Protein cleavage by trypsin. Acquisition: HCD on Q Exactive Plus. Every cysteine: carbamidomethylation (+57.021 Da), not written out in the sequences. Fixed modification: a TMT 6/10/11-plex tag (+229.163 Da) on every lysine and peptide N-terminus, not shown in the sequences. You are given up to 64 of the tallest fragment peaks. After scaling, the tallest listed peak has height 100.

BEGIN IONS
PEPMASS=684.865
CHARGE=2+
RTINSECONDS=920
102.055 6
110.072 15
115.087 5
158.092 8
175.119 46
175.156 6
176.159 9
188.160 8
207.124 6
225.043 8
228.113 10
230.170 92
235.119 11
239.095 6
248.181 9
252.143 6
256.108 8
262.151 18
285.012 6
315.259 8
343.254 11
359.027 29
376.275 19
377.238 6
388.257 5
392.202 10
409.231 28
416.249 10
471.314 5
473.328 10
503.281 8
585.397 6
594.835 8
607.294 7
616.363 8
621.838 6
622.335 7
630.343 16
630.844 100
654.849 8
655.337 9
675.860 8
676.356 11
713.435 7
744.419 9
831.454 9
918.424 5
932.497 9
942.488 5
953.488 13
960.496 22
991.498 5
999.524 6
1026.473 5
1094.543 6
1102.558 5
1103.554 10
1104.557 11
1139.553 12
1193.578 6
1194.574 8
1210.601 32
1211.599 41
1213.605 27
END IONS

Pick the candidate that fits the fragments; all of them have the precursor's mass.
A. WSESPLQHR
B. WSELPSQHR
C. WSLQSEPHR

WSLQSEPHR, candidate C.

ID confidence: very strong, 99%
Assignments: 102.055 imm. E | 110.072 imm. H | 158.092 y(1)-NH3 | 175.119 y(1) | 230.170 whole tag | 388.257 a(1) | 392.202 y(3)-NH3 | 409.231 y(3) | 416.249 b(1) | 503.281 b(2) | 607.294 y(5)-H2O | 616.363 b(3) | 675.860 prec-H2O++ | 676.356 prec-NH3++ | 744.419 b(4) | 831.454 b(5) | 932.497 a(6) | 942.488 b(6)-H2O | 953.488 y(8) | 960.496 b(6)